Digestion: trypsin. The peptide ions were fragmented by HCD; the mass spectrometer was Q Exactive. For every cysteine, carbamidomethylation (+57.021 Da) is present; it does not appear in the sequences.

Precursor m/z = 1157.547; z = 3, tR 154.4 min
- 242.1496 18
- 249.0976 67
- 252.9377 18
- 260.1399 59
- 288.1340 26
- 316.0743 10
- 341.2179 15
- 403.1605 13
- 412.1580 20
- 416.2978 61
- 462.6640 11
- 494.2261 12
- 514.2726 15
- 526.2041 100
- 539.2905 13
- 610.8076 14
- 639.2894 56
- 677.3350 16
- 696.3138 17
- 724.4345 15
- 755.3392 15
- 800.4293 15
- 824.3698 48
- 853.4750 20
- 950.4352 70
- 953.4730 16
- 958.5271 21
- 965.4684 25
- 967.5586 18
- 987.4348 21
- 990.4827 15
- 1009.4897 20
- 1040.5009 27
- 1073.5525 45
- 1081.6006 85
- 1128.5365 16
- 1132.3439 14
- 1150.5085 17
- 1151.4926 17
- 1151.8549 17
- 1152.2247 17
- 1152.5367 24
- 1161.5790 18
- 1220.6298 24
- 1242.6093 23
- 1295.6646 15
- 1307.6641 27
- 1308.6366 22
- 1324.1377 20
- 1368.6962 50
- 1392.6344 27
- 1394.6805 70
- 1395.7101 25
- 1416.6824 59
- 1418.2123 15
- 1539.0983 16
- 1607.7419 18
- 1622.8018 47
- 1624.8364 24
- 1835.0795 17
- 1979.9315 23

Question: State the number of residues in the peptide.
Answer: It has 29 residues.

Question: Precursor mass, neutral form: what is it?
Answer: Applying (m/z − 1.00728) × 3 yields 3469.619 Da.

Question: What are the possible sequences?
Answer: (pyro)-QHYNLGQYYLEVDLEDLSSFDENLADKLR
Posterior probability: 0.99

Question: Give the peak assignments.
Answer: 249.0976 b2 | 412.1580 b3 | 416.2978 y3 | 494.2261 b8^2 | 526.2041 b4 | 610.8076 y10^2 | 639.2894 b5 | 696.3138 b6 | 824.3698 b7 | 958.5271 y8 | 987.4348 b8 | 990.4827 y17^2 | 1073.5525 y9 | 1150.5085 b9 | 1151.8549 precursor-NH3^3 | 1220.6298 y10 | 1242.6093 y21^2 | 1307.6641 y11 | 1324.1377 y22^2 | 1392.6344 b11 | 1394.6805 y12 | 1416.6824 y24^2 | 1622.8018 y14 | 1979.9315 y17

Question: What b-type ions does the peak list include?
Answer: b2, b3, b4, b5, b6, b7, b8, b9 and b11.

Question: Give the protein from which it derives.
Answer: DNA replication licensing factor MCM5 (NEMVEDRAFT_v1g238608, A7RIT1), residues 57 to 85.

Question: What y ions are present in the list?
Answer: y3, y8, y9, y10, y11, y12, y14, y17, y21, y22 and y24.